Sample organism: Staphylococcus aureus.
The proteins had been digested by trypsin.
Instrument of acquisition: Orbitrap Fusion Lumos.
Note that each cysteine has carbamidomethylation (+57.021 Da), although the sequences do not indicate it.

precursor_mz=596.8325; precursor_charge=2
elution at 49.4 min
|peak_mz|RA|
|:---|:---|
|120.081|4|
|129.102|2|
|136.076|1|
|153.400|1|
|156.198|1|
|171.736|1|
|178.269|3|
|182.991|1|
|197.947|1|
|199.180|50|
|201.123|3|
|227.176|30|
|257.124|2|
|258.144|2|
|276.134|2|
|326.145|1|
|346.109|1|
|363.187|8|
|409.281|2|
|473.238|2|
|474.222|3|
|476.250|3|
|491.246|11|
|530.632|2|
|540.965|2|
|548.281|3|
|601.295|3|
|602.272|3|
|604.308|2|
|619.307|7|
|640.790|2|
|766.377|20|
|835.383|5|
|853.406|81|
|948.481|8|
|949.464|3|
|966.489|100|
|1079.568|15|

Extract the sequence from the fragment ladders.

The precursor at m/z 596.8325 with charge 2+ has a neutral mass of 1191.650 Da.

We read the y series from the C-terminus, starting from water plus a proton (19.018):
y? 363.187: +344.169 = a gap, not read here
y? 491.246: +128.059 = Q
y? 619.307: +128.061 = Q
y? 766.377: +147.070 = F
y? 853.406: +87.029 = S
y? 966.489: +113.083 = L/I
y? 1079.568: +113.079 = L/I
Interval from the last y ion to the full peptide (MH+): 113.09 = L/I

These singly charged ions give only part of the sequence: LLLSFQQ[344.169]. L is written for L/I.

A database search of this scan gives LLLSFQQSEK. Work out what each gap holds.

- SEK: calculated 344.170, observed 344.169
Peptide mass: 1191.650 Da (calculated).

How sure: very strong
Explained peaks: 966.489 (y8), 853.406 (y7), 199.180 (a2), 227.176 (b2), 766.377 (y6), 1079.568 (y9), 491.246 (y4), 363.187 (y3), 948.481 (y8-H2O), 619.307 (y5), 120.081 (imm(F)), 474.222 (y4-NH3), 949.464 (y8-NH3), 601.295 (y5-H2O), 476.250 (LSFQ internal), 201.123 (LS internal), 129.102 (y1-H2O), 276.134 (FQ internal), 473.238 (y4-H2O), 409.281 (b4-H2O), 257.124 (QQ internal), 258.144 (y2-H2O)